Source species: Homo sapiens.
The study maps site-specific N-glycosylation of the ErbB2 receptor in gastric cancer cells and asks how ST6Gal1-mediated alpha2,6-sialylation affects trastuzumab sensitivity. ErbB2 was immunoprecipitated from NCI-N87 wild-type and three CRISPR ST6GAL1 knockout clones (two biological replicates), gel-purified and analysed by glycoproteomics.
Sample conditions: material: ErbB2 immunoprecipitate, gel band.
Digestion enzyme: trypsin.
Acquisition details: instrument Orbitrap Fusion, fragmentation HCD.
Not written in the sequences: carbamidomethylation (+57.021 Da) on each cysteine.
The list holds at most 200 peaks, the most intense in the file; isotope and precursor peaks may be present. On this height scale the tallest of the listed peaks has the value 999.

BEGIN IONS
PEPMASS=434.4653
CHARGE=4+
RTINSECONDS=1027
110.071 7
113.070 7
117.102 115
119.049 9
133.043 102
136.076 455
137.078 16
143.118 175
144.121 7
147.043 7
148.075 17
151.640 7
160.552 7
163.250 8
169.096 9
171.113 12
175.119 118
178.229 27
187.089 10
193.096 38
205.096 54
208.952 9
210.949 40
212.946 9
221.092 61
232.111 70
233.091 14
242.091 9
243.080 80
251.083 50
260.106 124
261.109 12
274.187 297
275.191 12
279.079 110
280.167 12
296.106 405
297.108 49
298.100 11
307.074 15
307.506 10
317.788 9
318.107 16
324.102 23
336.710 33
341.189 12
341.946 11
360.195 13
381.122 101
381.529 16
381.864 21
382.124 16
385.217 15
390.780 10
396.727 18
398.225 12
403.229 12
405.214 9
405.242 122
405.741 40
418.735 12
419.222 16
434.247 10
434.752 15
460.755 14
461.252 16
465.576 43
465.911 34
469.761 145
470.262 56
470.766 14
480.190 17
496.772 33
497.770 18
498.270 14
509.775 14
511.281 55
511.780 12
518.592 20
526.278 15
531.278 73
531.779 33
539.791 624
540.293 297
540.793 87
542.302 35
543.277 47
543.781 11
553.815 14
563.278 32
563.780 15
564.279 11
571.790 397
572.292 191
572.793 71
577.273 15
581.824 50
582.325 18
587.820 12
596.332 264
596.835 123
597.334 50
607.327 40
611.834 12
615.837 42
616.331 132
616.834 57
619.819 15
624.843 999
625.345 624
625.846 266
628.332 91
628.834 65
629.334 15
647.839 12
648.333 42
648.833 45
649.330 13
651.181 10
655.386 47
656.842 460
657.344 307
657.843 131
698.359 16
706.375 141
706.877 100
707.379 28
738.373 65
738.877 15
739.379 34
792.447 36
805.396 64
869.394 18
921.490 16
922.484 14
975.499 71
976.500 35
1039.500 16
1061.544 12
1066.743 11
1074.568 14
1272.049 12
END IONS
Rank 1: VCYGLGM[+15.9949]EHLREVR
Probability correct: 99%
Mods: oxidation on M7; Chemical formula: C73H119N23O22S2; Bonds covered: 12 of 13; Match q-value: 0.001; Source protein: Receptor tyrosine-protein kinase erbB-2 (ERBB2, P04626); Location: 341-354; Order taken from the database: V1-C2
Annotation: [(624.843, "y11-64^2"), (539.791, "y9-64^2"), (625.345, "y11-64^2 M+1"), (656.842, "y11^2"), (136.076, "imm. Y"), (571.790, "y9^2"), (657.344, "y11^2 M+1"), (540.293, "y9-64^2 M+1"), (274.187, "y2"), (625.846, "y11-64^2 M+2"), (596.332, "y10-64^2"), (572.292, "y9^2 M+1"), (469.761, "y7^2"), (706.375, "y12-64^2"), (657.843, "y11^2 M+2"), (260.106, "b2"), (596.835, "y10-64^2 M+1"), (405.242, "y6^2"), (175.119, "y1"), (133.043, "imm. C(cam)"), (381.122, "internal-CYG"), (706.877, "y12-64^2 M+1"), (628.332, "y10^2"), (540.793, "y9-64^2 M+2"), (572.793, "y9^2 M+2"), (232.111, "a2"), (628.834, "y10^2 M+1"), (738.373, "y12^2"), (470.262, "y7^2 M+1"), (511.281, "y8-64^2"), (597.334, "y10-64^2 M+2"), (655.386, "y5-17"), (543.277, "y8^2"), (648.833, "y11-17^2 M+1"), (648.333, "y11-17^2"), (405.741, "y6^2 M+1"), (792.447, "y6-17"), (542.302, "y4-17"), (336.710, "y5^2"), (563.278, "y9-17^2"), (707.379, "y12-64^2 M+2"), (381.864, "y9^3 M+1"), (396.727, "y6-17^2"), (480.190, "b4"), (137.078, "imm. Y M+1"), (381.529, "y9^3"), (921.490, "y7-17"), (382.124, "internal-CYG M+1"), (419.222, "y10^3"), (461.252, "y7-17^2"), (619.819, "y10-17^2"), (738.877, "y12^2 M+1"), (385.217, "y3-18"), (563.780, "y9-17^2 M+1"), (629.334, "y10^2 M+2"), (470.766, "y7^2 M+2"), (460.755, "y7-18^2"), (649.330, "y11-17^2 M+2"), (280.167, "y4^2"), (647.839, "y11-18^2"), (511.780, "y8-64^2 M+1"), (403.229, "y3"), (261.109, "b2 M+1"), (275.191, "y2 M+1"), (564.279, "y9-17^2 M+2"), (543.781, "y8^2 M+1"), (110.071, "imm. H")]